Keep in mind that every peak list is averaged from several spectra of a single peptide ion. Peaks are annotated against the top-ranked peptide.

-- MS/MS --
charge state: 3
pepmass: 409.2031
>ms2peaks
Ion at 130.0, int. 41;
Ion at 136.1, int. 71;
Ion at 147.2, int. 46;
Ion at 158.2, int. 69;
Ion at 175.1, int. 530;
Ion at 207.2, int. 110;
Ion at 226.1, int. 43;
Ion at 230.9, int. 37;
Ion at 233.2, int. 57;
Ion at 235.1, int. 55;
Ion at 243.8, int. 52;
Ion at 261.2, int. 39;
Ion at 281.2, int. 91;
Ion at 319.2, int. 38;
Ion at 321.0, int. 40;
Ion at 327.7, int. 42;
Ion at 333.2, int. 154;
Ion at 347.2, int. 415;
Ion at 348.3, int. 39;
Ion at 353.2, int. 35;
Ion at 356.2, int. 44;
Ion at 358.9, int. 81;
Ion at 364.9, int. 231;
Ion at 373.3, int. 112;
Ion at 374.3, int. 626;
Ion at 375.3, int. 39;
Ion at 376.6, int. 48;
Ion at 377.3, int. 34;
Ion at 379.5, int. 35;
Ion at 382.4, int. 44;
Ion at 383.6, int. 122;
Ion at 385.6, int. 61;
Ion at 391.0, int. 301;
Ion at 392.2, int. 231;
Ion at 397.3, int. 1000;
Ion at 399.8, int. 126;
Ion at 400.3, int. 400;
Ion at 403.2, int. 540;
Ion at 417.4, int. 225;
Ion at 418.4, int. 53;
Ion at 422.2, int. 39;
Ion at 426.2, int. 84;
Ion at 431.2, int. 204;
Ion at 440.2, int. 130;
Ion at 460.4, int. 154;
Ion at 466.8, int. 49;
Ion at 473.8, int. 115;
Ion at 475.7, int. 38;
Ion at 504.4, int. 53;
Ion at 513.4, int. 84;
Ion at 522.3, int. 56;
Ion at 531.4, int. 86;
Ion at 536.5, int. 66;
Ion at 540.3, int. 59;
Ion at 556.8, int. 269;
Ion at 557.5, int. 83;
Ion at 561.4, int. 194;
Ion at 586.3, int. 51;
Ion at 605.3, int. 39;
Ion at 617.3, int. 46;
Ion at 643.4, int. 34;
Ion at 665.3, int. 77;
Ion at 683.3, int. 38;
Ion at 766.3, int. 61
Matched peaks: 147.2 [y1 +K], 347.2 [y3 +AE], 460.4 [y4 +L], 561.4 [y5 +T], 281.2 [y5^2], 373.3 [b3 +DKE], 665.3 [b5 +YE], 333.2 [b5^2], 766.3 [b6 +T], 383.6 [b6^2], 440.2 [b7^2 +L], 540.3 [b9^2 +AE], 356.2 [b3-NH3], 431.2 [b7-H2O^2], 531.4 [b9-H2O^2], 403.2 [precursor-H2O^3], 136.1 [imm Y]
Peptide: DKEYETLAEK (confidence 99%)
Calculated monoisotopic mass: 1224.5874 Da | Matched intensity: 30% | Cleavages seen: 5 of 9 | Protein: Uncharacterized protein C9E9.04 (SPAC9E9.04, O14290) | Residues the ladder does not order: D1-E3, Y4-E5, A8-E9

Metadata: Species of origin: Schizosaccharomyces pombe. Fragmentation was carried out by CID. Fragment m/z values are accurate only to about 0.5.